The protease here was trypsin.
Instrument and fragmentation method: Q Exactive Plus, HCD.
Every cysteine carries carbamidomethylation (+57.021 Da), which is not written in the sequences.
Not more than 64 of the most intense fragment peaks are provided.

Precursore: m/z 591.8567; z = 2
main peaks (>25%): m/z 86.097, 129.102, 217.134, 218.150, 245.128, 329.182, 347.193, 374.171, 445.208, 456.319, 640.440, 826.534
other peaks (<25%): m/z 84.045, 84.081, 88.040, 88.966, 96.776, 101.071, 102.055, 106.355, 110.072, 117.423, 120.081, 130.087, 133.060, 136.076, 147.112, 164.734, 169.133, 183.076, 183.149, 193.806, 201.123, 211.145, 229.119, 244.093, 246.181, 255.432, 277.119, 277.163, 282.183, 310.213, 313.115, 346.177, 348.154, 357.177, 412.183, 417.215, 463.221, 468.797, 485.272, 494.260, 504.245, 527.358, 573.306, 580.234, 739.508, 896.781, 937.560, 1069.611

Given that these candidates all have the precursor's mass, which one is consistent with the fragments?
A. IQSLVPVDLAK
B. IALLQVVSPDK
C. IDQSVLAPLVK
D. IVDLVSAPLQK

C, sequence IDQSVLAPLVK. Count of matched b and y ions: 4 for A, 2 for B, 9 for C and 2 for D.

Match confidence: 99%
Marked peaks: 84.045 imm(Q-NH3), 84.081 imm(K-NH3), 86.097 imm(L/I), 88.040 imm(D), 101.071 imm(Q), 129.102 y(1)-H2O, 130.087 y(1)-NH3, 147.112 y(1), 201.123 a(2), 229.119 b(2), 246.181 y(2), 282.183 int. LAP, 310.213 int. PLV, 329.182 a(3), 357.177 b(3), 456.319 y(4), 468.797 y(9)-H2O++, 527.358 y(5), 640.440 y(6), 739.508 y(7), 826.534 y(8)